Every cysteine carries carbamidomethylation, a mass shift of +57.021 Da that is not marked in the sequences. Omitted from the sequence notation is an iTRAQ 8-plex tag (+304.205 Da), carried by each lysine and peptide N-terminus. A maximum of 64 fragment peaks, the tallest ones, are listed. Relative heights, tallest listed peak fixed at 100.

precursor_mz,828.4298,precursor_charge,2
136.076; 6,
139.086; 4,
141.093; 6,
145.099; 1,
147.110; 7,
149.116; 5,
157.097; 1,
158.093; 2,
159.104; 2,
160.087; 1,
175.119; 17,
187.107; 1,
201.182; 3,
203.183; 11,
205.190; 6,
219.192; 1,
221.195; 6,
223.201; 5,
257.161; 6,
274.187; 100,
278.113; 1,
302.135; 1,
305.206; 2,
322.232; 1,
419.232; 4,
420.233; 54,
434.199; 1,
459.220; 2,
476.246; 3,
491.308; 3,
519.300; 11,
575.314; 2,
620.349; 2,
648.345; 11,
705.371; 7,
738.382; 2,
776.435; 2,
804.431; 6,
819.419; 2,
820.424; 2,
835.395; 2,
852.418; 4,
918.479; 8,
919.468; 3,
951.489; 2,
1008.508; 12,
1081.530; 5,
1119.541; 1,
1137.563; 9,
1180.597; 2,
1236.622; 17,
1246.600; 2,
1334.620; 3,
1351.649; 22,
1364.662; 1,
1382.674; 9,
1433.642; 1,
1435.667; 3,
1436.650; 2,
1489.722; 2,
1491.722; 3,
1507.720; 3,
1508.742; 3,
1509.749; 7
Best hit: DVEGVNYVSDVR
Match probability: 0.99
Mods: only the fixed ones
Calculated monoisotopic mass: 1654.8469 Da
Mass error: -1.1 ppm
Share of listed intensity explained: 72%
From protein: Dipeptidyl peptidase 1 (C7M84_019188, A0A423SFG7)
Protein positions: 228-239
Taxon: Penaeus vannamei
Precursor neutral mass: 1654.845 Da
Fragment ions:
y(1)	175.119
y(2)	274.187
y(4)	476.246
y(5)	575.314
y(6)	738.382
y(7)	852.418
y(8)	951.489
y(9)	1008.508
y(10)	1137.563
y(11)	1236.622
b(1)	420.233
b(2)	519.300
b(3)	648.345
b(4)	705.371
b(5)	804.431
b(6)	918.479
b(7)	1081.530
b(8)	1180.597
b(10)	1382.674
y(1)-17	158.093
y(2)-17	257.161
y(4)-17	459.220
y(7)-17	835.395
y(10)-18	1119.541
b(10)-18	1364.662
a(2)	491.308
a(3)	620.349
parent-18^2+	819.419
internal GV	157.097
internal VS	187.107
internal NY	278.113
internal VSD	302.135
imm(Y)	136.076

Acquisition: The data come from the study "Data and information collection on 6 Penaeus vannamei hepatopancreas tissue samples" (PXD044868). Biological source: Penaeus vannamei. Recorded for this sample: material: hepatopancreas; treatment: white spot syndrome virus infection; time: 12 h post infection. Proteolytic enzyme: trypsin. The data come from Q Exactive HF.